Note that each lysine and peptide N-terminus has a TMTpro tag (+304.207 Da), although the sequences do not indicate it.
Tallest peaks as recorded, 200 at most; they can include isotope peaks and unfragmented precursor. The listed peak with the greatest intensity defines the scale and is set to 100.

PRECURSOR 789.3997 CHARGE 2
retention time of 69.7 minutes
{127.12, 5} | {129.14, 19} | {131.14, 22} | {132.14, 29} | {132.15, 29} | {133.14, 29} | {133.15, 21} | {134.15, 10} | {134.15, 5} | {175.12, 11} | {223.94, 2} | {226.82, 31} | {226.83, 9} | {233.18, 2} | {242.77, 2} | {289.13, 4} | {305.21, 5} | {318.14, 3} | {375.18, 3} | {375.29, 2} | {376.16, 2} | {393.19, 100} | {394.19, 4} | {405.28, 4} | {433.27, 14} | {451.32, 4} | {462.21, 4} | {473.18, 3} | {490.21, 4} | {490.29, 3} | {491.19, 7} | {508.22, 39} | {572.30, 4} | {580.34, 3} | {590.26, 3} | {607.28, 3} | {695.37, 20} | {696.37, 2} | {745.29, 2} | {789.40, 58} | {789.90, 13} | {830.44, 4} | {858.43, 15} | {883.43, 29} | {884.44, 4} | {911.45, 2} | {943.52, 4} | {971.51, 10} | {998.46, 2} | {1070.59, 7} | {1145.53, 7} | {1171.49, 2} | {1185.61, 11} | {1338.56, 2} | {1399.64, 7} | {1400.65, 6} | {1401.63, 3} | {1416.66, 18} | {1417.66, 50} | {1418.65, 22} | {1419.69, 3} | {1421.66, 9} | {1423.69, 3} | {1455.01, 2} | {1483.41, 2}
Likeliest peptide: QFDYLVN[Deamidated]SMR
ID confidence: 99%
Modifications: deamidation on N7
Chemical formula: C64[13C]7H109N15[15N]2O21S
Calculated mass: 1576.7880 Da
Bonds covered: 8 of 9
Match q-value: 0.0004
Observed mass: 1576.785 Da
Order not fixed by the main ion series: S8-M9
Marked peaks:
393.19,y3
789.40,prec++
508.22,y4
132.14,reporter ion
883.43,y7
133.14,reporter ion
132.15,reporter ion
131.14,reporter ion
133.15,reporter ion
695.37,b3
129.14,reporter ion
858.43,b4
433.27,b1
789.90,prec++ isotope
1185.61,b7
175.12,y1
971.51,b5
134.15,reporter ion
1070.59,b6
1145.53,y9
491.19,y4-NH3
305.21,cleaved tag
127.12,reporter ion
134.15,reporter ion
405.28,a1
394.19,y3 isotope
943.52,a5
289.13,y2-NH3
884.44,y7 isotope
830.44,a4
490.21,y4-H2O
580.34,b2
590.26,y5-NH3
607.28,y5
375.18,y3-H2O
376.16,y3-NH3
998.46,y8
696.37,b3 isotope

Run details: Digestion enzyme: trypsin. Which instrument? Orbitrap Fusion Lumos.